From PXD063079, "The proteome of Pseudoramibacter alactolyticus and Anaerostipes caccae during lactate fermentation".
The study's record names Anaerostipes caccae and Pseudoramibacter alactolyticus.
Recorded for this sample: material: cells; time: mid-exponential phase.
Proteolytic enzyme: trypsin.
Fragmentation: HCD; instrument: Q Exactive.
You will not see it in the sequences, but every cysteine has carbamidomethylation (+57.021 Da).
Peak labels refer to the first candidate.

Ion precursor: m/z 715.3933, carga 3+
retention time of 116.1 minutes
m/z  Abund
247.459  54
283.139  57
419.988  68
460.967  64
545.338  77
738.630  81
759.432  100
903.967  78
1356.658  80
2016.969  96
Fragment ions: 545.338 y5+, 759.432 y7+
Assignment: TKEPGSLGEPLYLDVVSALR [60%]
Neutral mass: 2143.158 Da